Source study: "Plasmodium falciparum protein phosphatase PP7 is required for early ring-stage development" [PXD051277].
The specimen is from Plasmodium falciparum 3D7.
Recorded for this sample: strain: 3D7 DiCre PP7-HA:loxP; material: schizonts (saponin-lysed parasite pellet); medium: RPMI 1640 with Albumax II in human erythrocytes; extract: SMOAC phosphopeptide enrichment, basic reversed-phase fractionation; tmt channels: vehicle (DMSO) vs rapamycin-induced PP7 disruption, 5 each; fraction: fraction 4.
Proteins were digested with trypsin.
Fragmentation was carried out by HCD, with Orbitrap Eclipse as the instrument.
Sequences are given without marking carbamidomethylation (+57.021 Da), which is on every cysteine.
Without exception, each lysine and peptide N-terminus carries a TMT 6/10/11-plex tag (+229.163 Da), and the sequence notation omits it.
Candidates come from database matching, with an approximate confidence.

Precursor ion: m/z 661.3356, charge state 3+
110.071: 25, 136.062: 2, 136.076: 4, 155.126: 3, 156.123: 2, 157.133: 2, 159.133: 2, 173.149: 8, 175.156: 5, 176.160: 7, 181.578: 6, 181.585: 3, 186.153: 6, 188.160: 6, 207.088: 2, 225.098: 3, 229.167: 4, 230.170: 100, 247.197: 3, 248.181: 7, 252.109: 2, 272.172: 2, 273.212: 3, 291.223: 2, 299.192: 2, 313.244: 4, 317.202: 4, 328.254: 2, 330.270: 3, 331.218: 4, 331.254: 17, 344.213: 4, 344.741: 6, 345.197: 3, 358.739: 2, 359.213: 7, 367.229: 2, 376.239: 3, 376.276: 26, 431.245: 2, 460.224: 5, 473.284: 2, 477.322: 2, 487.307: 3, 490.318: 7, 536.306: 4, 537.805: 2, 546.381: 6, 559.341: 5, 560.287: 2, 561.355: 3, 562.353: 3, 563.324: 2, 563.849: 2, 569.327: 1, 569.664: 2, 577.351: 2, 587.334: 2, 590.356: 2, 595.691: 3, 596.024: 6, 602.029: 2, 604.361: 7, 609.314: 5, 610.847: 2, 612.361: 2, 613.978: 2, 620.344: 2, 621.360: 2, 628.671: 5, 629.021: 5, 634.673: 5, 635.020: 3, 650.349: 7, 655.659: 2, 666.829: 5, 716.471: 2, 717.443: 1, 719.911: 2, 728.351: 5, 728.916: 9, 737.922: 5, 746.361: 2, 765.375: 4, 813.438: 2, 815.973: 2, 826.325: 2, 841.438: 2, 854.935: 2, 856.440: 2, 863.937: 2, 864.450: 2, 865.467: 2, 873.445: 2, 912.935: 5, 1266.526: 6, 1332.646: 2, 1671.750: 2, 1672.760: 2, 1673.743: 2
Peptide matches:
1. EKPCEDDNCK	almost certain
PTMs: only the fixed ones
Formula: C73[13C]12H139N18[15N]3O28S2
Calculated monoisotopic mass: 1980.9853 Da
Bonds covered: 6 of 9
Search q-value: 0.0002
Protein: Erythrocyte binding antigen-175 (PF3D7_0731500, Q8IBE8)
Location: 654-663
Taxon: Plasmodium falciparum
Observed mass: 1980.985 Da
Fragment matches: tag ion at 230.17 | y1 at 376.28 | b1 at 359.21 | y3 at 650.35 | y8 at 1266.53 | b6++ at 609.31 | b7++ at 666.83 | y4 at 765.38 | y2 at 536.31 | a1 at 331.22 | b2++ at 358.74 | b2 at 716.47 | precursor-NH3+++ at 655.66 | b7 at 1332.65